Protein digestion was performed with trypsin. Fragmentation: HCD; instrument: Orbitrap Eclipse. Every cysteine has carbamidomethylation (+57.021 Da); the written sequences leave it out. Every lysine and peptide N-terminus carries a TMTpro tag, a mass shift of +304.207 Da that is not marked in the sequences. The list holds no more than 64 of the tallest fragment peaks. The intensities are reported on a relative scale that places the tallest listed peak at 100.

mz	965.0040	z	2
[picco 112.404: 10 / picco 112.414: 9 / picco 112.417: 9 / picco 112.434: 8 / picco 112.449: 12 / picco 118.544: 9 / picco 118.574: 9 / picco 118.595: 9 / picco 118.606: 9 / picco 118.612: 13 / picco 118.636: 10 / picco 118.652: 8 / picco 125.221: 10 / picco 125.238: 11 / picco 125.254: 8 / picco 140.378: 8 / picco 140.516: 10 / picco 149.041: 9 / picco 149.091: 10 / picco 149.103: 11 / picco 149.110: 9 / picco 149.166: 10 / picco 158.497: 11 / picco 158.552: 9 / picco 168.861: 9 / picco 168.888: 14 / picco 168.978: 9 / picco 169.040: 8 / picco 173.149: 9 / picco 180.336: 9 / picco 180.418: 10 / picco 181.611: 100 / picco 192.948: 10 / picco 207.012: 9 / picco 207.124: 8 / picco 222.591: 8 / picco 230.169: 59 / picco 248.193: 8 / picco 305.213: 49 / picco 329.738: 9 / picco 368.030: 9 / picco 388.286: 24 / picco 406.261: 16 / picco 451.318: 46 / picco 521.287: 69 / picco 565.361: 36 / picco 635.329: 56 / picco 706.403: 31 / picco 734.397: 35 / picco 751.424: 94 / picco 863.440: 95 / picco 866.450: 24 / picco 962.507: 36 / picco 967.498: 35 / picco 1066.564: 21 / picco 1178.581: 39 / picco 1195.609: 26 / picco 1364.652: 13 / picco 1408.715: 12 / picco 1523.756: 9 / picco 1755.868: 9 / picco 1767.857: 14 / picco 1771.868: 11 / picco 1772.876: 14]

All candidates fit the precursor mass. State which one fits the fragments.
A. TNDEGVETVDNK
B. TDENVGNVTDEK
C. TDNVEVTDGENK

Option: C; peptide: TDNVEVTDGENK. How many b and y ions match? 6 for A, 7 for B and 17 for C.

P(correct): 99%
Interpreted peaks: 451.318: y1, 565.361: y2, 751.424: y4, 866.450: y5, 967.498: y6, 1066.564: y7, 1195.609: y8, 1408.715: y10, 1523.756: y11, 406.261: b1, 521.287: b2, 635.329: b3, 734.397: b4, 863.440: b5, 962.507: b6, 1178.581: b8, 1364.652: b10, 706.403: a4, 305.213: whole tag